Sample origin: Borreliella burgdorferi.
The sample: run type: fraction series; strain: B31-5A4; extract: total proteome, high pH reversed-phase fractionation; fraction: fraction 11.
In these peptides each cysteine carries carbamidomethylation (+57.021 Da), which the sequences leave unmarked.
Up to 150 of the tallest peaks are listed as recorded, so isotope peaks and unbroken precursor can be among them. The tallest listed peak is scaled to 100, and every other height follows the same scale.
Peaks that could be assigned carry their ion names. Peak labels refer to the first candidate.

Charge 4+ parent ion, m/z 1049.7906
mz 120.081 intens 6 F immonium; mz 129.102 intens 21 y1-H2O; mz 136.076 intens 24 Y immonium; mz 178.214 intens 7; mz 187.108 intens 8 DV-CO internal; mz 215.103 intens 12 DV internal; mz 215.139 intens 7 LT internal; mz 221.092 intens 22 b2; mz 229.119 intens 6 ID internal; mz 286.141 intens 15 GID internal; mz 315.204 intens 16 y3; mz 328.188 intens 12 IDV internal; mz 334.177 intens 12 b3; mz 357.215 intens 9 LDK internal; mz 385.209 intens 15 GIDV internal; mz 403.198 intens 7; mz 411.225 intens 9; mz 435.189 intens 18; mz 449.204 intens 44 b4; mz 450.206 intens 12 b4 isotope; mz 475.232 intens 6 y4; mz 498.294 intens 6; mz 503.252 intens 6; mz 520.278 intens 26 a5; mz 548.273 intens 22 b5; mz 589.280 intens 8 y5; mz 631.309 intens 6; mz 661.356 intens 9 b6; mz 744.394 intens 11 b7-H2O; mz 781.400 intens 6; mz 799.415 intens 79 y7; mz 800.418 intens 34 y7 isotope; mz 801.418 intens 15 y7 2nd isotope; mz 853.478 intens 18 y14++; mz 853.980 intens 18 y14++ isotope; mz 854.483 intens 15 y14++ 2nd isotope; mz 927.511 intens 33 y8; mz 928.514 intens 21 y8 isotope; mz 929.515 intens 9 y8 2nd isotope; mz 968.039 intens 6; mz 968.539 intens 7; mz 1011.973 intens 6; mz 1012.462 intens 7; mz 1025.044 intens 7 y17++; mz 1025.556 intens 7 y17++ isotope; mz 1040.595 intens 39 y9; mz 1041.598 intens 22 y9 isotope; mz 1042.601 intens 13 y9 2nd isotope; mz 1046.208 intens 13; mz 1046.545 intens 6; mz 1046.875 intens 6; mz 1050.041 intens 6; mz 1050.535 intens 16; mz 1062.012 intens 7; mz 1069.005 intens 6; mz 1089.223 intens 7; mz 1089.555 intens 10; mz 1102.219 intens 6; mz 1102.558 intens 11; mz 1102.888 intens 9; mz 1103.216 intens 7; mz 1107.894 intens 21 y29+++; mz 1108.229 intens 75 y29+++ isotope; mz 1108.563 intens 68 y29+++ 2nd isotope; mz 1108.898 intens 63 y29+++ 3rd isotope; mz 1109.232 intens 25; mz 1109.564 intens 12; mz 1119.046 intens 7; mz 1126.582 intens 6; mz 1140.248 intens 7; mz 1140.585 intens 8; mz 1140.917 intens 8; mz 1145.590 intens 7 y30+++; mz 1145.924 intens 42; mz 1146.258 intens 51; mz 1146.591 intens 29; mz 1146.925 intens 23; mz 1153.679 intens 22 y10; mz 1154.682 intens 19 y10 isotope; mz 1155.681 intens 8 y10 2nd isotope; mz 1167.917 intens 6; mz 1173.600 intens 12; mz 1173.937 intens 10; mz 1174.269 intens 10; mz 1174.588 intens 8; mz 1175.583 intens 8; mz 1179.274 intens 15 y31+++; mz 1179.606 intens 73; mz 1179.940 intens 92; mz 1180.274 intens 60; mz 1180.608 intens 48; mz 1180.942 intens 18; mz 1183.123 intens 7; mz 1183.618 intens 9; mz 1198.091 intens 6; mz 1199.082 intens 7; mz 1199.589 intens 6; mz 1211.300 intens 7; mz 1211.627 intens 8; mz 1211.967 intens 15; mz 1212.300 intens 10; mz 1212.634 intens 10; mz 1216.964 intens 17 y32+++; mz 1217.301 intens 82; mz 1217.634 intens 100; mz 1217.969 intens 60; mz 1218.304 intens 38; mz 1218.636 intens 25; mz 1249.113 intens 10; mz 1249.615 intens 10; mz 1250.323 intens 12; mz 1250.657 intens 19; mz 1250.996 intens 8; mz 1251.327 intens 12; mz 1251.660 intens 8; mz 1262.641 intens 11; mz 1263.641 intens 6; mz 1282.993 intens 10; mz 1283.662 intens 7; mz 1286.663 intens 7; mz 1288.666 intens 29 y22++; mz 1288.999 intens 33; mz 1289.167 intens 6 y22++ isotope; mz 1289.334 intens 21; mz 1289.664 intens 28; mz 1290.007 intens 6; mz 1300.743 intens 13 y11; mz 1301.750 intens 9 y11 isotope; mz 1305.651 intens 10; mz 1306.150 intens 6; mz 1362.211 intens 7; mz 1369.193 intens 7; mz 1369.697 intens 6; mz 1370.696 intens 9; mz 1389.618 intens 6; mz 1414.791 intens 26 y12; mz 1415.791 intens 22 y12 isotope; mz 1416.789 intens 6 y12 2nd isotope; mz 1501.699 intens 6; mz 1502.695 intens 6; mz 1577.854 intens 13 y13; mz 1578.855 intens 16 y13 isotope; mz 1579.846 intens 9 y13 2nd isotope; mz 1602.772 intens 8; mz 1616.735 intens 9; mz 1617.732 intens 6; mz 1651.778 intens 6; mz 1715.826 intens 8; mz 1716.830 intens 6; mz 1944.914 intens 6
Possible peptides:
- YGIDVLTLGENAFARPDLSDDLDKYNFILKPLNCPAK: 0.99
Backbone bonds with an ion: 20 of 36 | Observed mass: 4195.133 Da | Order taken from the database: Y1-G2, G9-R15, P16-D20, D21-D23, P31-L32, P35-K37